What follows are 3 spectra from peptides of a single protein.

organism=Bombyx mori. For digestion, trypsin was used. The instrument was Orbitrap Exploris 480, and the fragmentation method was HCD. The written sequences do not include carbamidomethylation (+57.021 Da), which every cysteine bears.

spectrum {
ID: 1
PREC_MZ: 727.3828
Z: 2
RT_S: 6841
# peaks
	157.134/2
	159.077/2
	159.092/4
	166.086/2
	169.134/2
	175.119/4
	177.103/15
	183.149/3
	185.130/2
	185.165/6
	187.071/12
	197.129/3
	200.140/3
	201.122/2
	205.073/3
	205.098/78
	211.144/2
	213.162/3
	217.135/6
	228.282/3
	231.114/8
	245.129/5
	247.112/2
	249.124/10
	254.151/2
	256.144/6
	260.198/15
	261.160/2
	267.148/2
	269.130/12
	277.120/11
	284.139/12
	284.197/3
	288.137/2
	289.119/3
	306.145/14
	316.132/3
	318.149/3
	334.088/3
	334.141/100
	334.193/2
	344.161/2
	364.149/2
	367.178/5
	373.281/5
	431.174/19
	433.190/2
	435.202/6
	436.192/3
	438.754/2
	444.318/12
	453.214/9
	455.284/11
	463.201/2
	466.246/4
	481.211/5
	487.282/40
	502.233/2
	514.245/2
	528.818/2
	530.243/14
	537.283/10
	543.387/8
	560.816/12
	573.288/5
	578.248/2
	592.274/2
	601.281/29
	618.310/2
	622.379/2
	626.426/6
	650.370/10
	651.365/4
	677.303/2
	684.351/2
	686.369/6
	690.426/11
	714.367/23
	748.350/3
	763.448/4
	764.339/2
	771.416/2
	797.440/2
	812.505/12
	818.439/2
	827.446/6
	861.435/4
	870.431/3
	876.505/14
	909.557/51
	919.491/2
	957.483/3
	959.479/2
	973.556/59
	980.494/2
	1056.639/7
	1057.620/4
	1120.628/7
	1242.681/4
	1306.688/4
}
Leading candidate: FGEFPWM[Oxidation]VAILK - 0.99
Explained peaks: {"157.134": "int. AI-CO", "159.077": "int. GE-CO", "159.092": "imm. W", "177.103": "a2", "185.130": "int. AI", "187.071": "int. GE", "205.098": "b2", "217.135": "int. FP-CO", "245.129": "int. FP", "247.112": "int. M[Oxidation]V", "249.124": "int. EF-CO", "256.144": "int. PW-CO", "260.198": "y2", "277.120": "int. EF", "284.139": "int. PW", "284.197": "int. VAI", "306.145": "a3", "316.132": "b3-H2O", "318.149": "int. M[Oxidation]VA", "334.141": "b3", "373.281": "y3", "431.174": "int. PWM[Oxidation]", "433.190": "int. WM[Oxidation]V", "438.754": "y7^2+", "444.318": "y4", "453.214": "a4", "455.284": "y8-CH4SO^2+", "463.201": "b4-H2O", "481.211": "b4", "487.282": "y8^2+", "528.818": "y9-CH4SO^2+", "530.243": "int. PWM[Oxidation]V", "543.387": "y5", "560.816": "y9^2+", "578.248": "int. FPWM[Oxidation]", "601.281": "int. PWM[Oxidation]VA", "626.426": "y6-CH4SO", "690.426": "y6", "714.367": "int. PWM[Oxidation]VAI", "764.339": "b6", "812.505": "y7-CH4SO", "876.505": "y7", "909.557": "y8-CH4SO", "973.556": "y8", "1120.628": "y9", "1306.688": "y11"}

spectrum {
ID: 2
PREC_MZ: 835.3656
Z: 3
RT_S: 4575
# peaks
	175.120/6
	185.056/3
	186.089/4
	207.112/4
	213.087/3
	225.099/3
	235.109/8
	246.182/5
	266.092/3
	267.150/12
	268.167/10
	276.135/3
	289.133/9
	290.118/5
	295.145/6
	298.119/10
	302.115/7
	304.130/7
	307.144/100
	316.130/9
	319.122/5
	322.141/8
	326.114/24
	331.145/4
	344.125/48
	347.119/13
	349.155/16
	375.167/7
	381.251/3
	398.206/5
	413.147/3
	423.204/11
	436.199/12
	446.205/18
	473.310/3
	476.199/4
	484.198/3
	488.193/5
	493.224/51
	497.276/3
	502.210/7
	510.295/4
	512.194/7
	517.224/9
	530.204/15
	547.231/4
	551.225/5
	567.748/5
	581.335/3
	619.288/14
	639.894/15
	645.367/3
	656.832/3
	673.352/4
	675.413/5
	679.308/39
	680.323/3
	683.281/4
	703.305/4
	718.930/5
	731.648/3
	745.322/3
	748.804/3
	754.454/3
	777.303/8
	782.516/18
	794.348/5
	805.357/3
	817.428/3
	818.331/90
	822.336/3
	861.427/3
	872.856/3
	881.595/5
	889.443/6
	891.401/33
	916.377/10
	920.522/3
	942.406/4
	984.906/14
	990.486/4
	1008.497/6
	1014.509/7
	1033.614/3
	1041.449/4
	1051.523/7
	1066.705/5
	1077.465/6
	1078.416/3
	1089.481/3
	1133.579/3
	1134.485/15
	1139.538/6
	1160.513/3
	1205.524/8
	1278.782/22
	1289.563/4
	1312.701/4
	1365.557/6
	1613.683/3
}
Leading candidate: FFQLHSTFMCAGGEPDKDTCR - 0.99
Explained peaks: {"175.120": "y1", "186.089": "int. AGG", "267.150": "a2", "295.145": "b2", "423.204": "b3", "436.199": "y3", "446.205": "y7^2+", "502.210": "y8-NH3^2+", "551.225": "y4", "567.748": "y10^2+", "673.352": "b5", "683.281": "y12^2+", "748.804": "y13^2+", "794.348": "y6", "822.336": "y14^2+", "861.427": "b7", "872.856": "y15^2+", "891.401": "y7", "916.377": "y16^2+", "984.906": "y17^2+", "990.486": "b8-H2O", "1008.497": "b8", "1041.449": "y18^2+", "1077.465": "y9", "1134.485": "y10", "1139.538": "b9", "1205.524": "y11", "1365.557": "y12", "1613.683": "b14"}

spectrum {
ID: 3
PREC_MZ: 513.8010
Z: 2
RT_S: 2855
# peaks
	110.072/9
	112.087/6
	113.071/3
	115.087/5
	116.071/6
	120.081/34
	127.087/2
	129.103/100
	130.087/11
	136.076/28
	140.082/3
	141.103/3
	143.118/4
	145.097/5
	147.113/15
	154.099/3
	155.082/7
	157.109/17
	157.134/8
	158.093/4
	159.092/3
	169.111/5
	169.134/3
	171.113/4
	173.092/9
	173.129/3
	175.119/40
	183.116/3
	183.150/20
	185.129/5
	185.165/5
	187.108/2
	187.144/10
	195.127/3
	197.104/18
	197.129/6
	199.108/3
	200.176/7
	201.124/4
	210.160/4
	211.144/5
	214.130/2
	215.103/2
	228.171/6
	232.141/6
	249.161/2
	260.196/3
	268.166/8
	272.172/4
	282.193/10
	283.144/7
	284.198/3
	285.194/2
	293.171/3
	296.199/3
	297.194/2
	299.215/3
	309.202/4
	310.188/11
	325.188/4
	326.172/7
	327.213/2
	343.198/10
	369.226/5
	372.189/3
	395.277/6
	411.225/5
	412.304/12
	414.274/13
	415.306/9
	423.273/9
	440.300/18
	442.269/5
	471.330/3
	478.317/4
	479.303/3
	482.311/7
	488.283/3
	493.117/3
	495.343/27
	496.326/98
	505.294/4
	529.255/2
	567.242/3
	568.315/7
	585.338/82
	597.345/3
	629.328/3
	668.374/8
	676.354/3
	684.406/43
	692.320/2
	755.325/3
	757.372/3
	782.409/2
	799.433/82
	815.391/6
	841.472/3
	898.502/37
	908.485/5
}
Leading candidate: KVDVPVVDR - 0.99
Explained peaks: {"112.087": "imm. R-NH3", "157.109": "y1-H2O", "158.093": "y1-NH3", "175.119": "y1", "200.176": "a2", "210.160": "b2-H2O", "211.144": "b2-NH3", "228.171": "b2", "293.171": "y5^2+", "296.199": "int. VPV", "325.188": "b3-H2O", "326.172": "b3-NH3", "343.198": "b3", "372.189": "y3-NH3", "411.225": "int. VDVP", "414.274": "a4", "442.269": "b4", "488.283": "y4", "505.294": "prec-NH3^2+", "568.315": "y5-NH3", "585.338": "y5", "684.406": "y6", "782.409": "y7-NH3", "799.433": "y7", "898.502": "y8"}

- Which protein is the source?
  Phenoloxidase-activating factor 2 (SPH1, Q8I9N4).

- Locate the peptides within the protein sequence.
  FGEFPWMVAILK (163-174), KVDVPVVDR (312-320), FFQLHSTFMCAGGEPDKDTCR (335-355).

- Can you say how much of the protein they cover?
  10% coverage, from 42 of 420 residues.